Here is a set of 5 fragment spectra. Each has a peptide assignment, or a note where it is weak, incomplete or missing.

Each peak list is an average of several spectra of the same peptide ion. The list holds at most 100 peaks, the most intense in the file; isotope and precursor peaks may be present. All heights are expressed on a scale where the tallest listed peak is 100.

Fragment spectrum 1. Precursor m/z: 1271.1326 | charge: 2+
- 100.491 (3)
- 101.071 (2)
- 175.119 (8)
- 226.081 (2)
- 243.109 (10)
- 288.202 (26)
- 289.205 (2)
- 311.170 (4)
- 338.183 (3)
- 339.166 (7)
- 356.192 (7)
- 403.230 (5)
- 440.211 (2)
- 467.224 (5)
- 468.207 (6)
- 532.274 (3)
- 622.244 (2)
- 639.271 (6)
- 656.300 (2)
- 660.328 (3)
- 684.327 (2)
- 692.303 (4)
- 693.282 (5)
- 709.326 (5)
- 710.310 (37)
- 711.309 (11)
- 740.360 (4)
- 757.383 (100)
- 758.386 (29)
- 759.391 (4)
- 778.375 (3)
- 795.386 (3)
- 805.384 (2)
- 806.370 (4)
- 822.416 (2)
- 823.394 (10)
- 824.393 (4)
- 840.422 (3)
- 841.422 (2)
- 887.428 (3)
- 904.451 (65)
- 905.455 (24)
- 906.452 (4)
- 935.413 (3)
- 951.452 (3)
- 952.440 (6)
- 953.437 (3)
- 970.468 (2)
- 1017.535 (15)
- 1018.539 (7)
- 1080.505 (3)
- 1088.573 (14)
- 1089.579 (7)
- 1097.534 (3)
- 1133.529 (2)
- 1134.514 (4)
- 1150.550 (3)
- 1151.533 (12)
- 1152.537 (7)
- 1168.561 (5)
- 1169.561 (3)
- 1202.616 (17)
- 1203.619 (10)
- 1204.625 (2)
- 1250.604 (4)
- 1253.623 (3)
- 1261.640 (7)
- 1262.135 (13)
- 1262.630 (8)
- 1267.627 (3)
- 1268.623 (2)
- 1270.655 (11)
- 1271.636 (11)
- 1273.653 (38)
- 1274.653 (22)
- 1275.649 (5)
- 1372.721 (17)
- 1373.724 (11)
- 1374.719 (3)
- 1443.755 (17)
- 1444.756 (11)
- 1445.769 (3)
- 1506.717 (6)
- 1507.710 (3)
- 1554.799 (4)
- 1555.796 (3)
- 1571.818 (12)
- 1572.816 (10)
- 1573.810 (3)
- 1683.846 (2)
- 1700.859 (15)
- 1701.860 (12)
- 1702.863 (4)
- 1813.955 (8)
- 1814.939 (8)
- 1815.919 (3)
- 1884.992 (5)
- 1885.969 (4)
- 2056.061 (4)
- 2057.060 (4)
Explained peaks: a1 (101.071) | y1 (175.119) | b2-NH3 (226.081) | b2 (243.109) | y2 (288.202) | y2 iso1 (289.205) | b3-H2O (338.183) | b3-NH3 (339.166) | b3 (356.192) | y3 (403.230) | b4-H2O (467.224) | b4-NH3 (468.207) | y4 (532.274) | b6-H2O (639.271) | y5 (660.328) | b7-H2O (710.310) | b7-H2O iso1 (711.309) | y6-NH3 (740.360) | y6 (757.383) | y6 iso1 (758.386) | y6 iso2 (759.391) | b8-H2O (823.394) | b8-H2O iso1 (824.393) | y7-NH3 (887.428) | y7 (904.451) | y7 iso1 (905.455) | y7 iso2 (906.452) | b9-H2O (952.440) | b9-H2O iso1 (953.437) | y8 (1017.535) | y8 iso1 (1018.539) | b10-H2O (1080.505) | y9 (1088.573) | y9 iso1 (1089.579) | b11-H2O (1151.533) | b11-H2O iso1 (1152.537) | y10 (1202.616) | y10 iso1 (1203.619) | y10 iso2 (1204.625) | b12-H2O (1250.604) | prec-H2O^2+ (1262.135) | prec-H2O^2+ iso1 (1262.630) | y11 (1273.653) | y11 iso1 (1274.653) | y11 iso2 (1275.649) | y12 (1372.721) | y12 iso1 (1373.724) | y12 iso2 (1374.719) | y13 (1443.755) | y13 iso1 (1444.756) | y13 iso2 (1445.769) | b15-H2O (1506.717) | b15-H2O iso1 (1507.710) | y14-NH3 (1554.799) | y14-NH3 iso1 (1555.796) | y14 (1571.818) | y14 iso1 (1572.816) | y14 iso2 (1573.810) | y15-NH3 (1683.846) | y15 (1700.859) | y15 iso1 (1701.860) | y15 iso2 (1702.863) | y16 (1813.955) | y16 iso1 (1814.939) | y16 iso2 (1815.919) | y17 (1884.992) | y17 iso1 (1885.969)
Rank 1: QNLEGN[Deamidated]ALEQAVANAIFPQEDLR, probability 0.60; QNLEGNALEQ[Deamidated]AVANAIFPQEDLR, probability 0.40

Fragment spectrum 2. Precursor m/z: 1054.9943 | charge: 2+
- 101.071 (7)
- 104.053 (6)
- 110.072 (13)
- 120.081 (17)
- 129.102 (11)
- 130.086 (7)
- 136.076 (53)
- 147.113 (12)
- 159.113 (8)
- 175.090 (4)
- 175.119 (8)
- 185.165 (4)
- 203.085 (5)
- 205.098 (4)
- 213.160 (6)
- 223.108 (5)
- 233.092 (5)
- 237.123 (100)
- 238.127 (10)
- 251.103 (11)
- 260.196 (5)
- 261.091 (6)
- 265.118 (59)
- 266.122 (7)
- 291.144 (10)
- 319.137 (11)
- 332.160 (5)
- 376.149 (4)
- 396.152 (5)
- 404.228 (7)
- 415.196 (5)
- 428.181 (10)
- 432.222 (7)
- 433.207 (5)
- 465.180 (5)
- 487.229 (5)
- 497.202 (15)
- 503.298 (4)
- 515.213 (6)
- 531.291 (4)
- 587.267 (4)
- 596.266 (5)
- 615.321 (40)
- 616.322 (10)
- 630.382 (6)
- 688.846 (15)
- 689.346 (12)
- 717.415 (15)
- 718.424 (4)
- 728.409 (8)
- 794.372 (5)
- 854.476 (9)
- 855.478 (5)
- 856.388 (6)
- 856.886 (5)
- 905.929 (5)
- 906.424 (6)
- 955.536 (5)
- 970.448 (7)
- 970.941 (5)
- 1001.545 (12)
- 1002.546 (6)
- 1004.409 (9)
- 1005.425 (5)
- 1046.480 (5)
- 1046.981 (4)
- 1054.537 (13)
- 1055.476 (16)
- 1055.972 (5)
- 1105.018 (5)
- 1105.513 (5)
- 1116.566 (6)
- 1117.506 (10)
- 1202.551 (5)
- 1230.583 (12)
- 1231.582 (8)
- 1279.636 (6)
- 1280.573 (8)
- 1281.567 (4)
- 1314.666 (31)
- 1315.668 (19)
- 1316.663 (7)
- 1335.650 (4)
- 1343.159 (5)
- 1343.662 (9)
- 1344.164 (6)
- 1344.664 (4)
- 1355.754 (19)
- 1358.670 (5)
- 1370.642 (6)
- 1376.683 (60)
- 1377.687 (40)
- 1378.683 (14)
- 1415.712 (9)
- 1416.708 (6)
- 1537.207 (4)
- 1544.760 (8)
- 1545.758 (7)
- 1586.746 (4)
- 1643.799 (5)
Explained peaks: imm. Q (101.071) | imm. M (104.053) | imm. F (120.081) | y1 (175.119) | y4 (404.228) | y7 (615.321) | y7 iso1 (616.322) | y8 (728.409) | y10 (955.536) | prec-NH3^2+ (1046.480) | prec-NH3^2+ iso1 (1046.981) | y13 (1314.666) | y13 iso1 (1315.668) | y13 iso2 (1316.663) | y14 (1415.712) | y14 iso1 (1416.708) | y15 (1544.760) | y15 iso1 (1545.758)
Rank 1: GF[Deamidated]MEVETPMMQVIPGGASAR, probability 0.98
Elemental formula: C90H145N23O29S3
Bond coverage: 8 of 19
Order taken from the database: G1-V5, P8-M10, Q11-V12, P14-G16, A17-A19

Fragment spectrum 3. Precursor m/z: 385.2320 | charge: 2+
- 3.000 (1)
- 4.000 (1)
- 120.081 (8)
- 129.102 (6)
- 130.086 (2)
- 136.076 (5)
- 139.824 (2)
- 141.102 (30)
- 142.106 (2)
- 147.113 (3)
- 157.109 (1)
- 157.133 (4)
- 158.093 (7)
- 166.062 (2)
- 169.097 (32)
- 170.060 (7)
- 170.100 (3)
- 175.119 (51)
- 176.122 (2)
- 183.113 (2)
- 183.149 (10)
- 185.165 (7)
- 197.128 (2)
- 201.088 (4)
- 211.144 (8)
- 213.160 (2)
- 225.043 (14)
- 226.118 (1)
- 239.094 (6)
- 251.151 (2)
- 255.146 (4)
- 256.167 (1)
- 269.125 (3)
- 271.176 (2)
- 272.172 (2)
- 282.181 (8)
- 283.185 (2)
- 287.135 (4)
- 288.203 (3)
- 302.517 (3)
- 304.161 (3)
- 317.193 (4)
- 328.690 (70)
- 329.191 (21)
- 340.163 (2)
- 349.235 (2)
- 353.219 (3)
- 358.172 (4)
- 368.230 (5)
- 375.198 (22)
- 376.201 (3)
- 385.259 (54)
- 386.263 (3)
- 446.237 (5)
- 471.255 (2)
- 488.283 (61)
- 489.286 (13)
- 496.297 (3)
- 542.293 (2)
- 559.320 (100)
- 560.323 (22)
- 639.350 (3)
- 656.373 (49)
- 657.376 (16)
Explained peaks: int(PA-CO) (141.102) | int(PA-CO) iso1 (142.106) | y1-H2O (157.109) | y1-NH3 (158.093) | int(PA) (169.097) | int(PA) iso1 (170.100) | y1 (175.119) | y1 iso1 (176.122) | a2 (183.149) | int(AE) (201.088) | b2 (211.144) | int(ALA) (256.167) | b3 (282.181) | b3 iso1 (283.185) | y2-NH3 (287.135) | y2 (304.161) | y6^2+ (328.690) | y6^2+ iso1 (329.191) | int(PALA) (353.219) | y3-NH3 (358.172) | y3 (375.198) | y3 iso1 (376.201) | y4-NH3 (471.255) | y4 (488.283) | y4 iso1 (489.286) | y5-NH3 (542.293) | y5 (559.320) | y5 iso1 (560.323) | y6-NH3 (639.350) | y6 (656.373) | y6 iso1 (657.376)
Rank 1: IPALAER, probability 0.99
Elemental formula: C34H60N10O10
Bond coverage: 6 of 6
Order taken from the database: none

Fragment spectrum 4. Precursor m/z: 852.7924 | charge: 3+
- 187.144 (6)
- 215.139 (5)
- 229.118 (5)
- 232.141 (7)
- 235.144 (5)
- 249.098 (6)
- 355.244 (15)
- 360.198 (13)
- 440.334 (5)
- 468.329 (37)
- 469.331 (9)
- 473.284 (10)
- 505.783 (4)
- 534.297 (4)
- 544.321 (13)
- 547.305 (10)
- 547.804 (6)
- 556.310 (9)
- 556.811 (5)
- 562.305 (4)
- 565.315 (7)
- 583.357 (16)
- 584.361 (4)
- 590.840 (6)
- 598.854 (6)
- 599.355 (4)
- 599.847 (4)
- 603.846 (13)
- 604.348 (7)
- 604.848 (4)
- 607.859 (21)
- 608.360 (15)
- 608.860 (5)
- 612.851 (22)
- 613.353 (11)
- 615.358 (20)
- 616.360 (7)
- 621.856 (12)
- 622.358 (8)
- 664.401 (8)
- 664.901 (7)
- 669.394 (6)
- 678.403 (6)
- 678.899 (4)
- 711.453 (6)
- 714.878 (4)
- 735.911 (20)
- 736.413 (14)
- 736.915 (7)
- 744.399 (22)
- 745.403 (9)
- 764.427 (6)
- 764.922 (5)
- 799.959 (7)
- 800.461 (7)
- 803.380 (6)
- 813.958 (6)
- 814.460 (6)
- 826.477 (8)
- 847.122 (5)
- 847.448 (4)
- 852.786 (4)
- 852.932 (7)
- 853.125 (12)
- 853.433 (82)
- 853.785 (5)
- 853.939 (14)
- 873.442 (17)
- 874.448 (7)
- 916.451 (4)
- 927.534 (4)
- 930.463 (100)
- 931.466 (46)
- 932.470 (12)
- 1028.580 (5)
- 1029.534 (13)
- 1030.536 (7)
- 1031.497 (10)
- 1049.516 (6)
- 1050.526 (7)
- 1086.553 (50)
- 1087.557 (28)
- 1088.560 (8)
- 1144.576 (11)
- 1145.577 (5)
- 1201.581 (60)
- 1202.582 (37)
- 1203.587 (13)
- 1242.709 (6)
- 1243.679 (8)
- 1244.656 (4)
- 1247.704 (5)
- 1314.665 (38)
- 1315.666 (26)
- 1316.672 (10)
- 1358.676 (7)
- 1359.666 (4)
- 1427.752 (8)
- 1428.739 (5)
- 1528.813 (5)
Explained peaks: int(TI-CO) (187.144) | int(TI) (215.139) | int(IN[Deamidated]) (229.118) | y2 (232.141) | b3 (355.244) | y3 (360.198) | a4 (440.334) | b4 (468.329) | b4 iso1 (469.331) | y4 (473.284) | b9-H2O^2+ (505.783) | y5 (544.321) | b10-H2O^2+ (556.310) | b10-H2O^2+ iso1 (556.811) | b10^2+ (565.315) | b5 (583.357) | b5 iso1 (584.361) | b11-H2O^2+ (612.851) | b11-H2O^2+ iso1 (613.353) | y6 (615.358) | y6 iso1 (616.360) | b11^2+ (621.856) | b11^2+ iso1 (622.358) | b12-H2O^2+ (669.394) | b12^2+ (678.403) | b12^2+ iso1 (678.899) | b6 (711.453) | b13^2+ (735.911) | b13^2+ iso1 (736.413) | b13^2+ iso2 (736.915) | y7 (744.399) | y7 iso1 (745.403) | b14^2+ (764.427) | b14^2+ iso1 (764.922) | b15^2+ (813.958) | b15^2+ iso1 (814.460) | b7 (826.477) | prec-NH3^3+ (847.122) | prec-NH3^3+ iso1 (847.448) | prec^3+ (852.786) | y8 (873.442) | y8 iso1 (874.448) | b8 (927.534) | y9 (930.463) | y9 iso1 (931.466) | y9 iso2 (932.470) | b9 (1028.580) | y10 (1029.534) | y10 iso1 (1030.536) | y11 (1086.553) | y11 iso1 (1087.557) | y11 iso2 (1088.560) | y12 (1201.581) | y12 iso1 (1202.582) | y12 iso2 (1203.587) | b11 (1242.709) | y13 (1314.665) | y13 iso1 (1315.666) | y13 iso2 (1316.672) | y14 (1427.752) | y14 iso1 (1428.739) | y15 (1528.813)
Rank 1: RVVIN[Deamidated]KDTTTIIDGVGEEAAIQGR, probability 0.99
Elemental formula: C108H186N32O39
Bond coverage: 20 of 23
Order taken from the database: R1-V3, G23-R24

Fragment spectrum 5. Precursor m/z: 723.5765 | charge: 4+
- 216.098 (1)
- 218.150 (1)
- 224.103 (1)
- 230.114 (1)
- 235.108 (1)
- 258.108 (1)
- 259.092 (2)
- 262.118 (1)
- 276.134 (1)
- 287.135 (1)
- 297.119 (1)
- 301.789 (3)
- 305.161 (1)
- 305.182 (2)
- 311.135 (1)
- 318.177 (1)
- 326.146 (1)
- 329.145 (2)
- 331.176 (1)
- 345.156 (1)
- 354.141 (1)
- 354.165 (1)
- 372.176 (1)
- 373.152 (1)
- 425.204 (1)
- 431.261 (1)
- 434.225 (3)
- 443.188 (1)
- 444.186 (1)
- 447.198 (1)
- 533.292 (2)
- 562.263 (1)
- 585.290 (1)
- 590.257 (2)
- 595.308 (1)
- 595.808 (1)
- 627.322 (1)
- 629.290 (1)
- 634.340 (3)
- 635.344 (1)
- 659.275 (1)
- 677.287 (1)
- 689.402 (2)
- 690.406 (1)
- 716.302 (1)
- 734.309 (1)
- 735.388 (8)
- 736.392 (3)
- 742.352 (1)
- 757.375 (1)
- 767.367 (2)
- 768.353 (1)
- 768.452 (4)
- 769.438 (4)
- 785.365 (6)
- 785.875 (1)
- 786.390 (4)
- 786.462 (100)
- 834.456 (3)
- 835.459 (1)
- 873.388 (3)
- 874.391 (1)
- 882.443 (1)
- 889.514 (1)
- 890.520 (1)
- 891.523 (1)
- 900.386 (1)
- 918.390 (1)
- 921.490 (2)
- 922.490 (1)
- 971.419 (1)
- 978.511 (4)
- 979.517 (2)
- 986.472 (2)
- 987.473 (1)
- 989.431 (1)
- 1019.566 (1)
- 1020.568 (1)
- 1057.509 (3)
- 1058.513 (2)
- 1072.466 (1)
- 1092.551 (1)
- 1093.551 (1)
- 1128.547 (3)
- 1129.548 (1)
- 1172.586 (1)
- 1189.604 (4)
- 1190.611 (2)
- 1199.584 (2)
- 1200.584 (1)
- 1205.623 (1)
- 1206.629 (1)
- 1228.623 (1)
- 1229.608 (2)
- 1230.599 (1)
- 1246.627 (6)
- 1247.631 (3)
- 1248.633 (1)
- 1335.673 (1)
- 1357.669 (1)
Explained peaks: y2 (218.150) | b3 (262.118) | int(SQA) (287.135) | y3 (305.182) | int(GPNG) (326.146) | int(SGPS) (329.145) | y4 (434.225) | y5 (533.292) | a7 (562.263) | b7 (590.257) | y12^2+ (595.308) | y12^2+ iso1 (595.808) | y6 (634.340) | y6 iso1 (635.344) | y7 (735.388) | y7 iso1 (736.392) | y8 (834.456) | y8 iso1 (835.459) | y9 (921.490) | y9 iso1 (922.490) | y10 (978.511) | y10 iso1 (979.517) | y11 (1092.551) | y11 iso1 (1093.551) | y12-NH3 (1172.586) | y12 (1189.604) | y12 iso1 (1190.611) | y13-H2O (1228.623) | y13-NH3 (1229.608) | y13-NH3 iso1 (1230.599) | y13 (1246.627) | y13 iso1 (1247.631) | y13 iso2 (1248.633) | y14-NH3 (1357.669)
Rank 1: GGFSGPSAT[Phospho]QSQAGGFQGPNGSVTTVESAK, probability 0.40; GGFSGPSATQS[Phospho]QAGGFQGPNGSVTTVESAK, probability 0.35; GGFS[Phospho]GPSATQSQAGGFQGPNGSVTTVESAK, probability 0.05; GGFSGPS[Phospho]ATQSQAGGFQGPNGSVTTVESAK, probability 0.05

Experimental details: The sample was taken from Escherichia coli. The peptide ions were fragmented by HCD.